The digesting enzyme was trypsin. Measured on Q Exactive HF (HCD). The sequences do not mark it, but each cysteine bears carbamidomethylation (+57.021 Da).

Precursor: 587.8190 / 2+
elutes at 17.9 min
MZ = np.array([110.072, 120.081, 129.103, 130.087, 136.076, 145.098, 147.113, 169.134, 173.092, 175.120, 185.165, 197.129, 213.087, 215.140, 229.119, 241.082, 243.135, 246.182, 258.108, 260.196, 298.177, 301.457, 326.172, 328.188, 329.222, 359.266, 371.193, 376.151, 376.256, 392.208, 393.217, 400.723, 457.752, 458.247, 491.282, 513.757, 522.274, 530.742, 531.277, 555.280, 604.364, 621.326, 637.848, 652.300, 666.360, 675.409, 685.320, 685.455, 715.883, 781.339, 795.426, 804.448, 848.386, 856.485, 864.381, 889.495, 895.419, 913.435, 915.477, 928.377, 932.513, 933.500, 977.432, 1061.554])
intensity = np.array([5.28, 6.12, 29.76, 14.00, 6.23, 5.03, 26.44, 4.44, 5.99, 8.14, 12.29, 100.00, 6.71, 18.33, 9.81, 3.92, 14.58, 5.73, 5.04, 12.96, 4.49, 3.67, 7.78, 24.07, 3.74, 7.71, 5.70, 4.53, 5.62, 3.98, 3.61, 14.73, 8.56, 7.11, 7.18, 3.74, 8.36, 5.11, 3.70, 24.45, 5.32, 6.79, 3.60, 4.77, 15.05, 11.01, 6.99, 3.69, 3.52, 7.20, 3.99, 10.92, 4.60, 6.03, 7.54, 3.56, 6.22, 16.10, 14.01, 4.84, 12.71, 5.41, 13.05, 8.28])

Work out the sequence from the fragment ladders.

With a charge of 2+, the precursor at m/z 587.8190 amounts to 1173.623 Da as a neutral molecule.

y series | from C-terminus | start H2O + H+ (19.018):
y1 147.113: +128.095 = K
y3 376.256: +229.143 = perhaps K + T (order unknown)
y4 491.282: +115.026 = D
y5 604.364: +113.082 = L/I
y6 675.409: +71.045 = A
y7 804.448: +129.039 = E
y8 932.513: +128.065 = Q
y9 1061.554: +129.041 = E
Step from the last y ion to MH+: 113.08 = L/I

b-ion series, N-terminus onward, starting at 1.007 (a proton):
b2 243.135: +242.128 = perhaps E + L/I, or K + N (order unknown)
b3 371.193: +128.058 = Q

Together the steps give LEQEALD<229.143>K, with each open stretch written as its mass. Leu and Ile weigh the same, so both are written L.

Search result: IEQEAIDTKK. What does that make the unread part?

229.143 Da is TK, whose residues add up to 229.143.
Whole peptide: calculated 1173.624 Da, measured 1173.623.

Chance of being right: 0.99
Interpreted peaks:
129.103  y(1)-18
147.113  y(1)
215.140  a(2)
243.135  b(2)
915.477  y(8)-17
130.087  y(1)-17
932.513  y(8)
675.409  y(6)
804.448  y(7)
457.752  y(8)-18^2
522.274  y(9)-18^2
1061.554  y(9)
491.282  y(4)
458.247  y(8)-17^2
371.193  b(3)
376.256  y(3)
604.364  y(5)
531.277  y(9)^2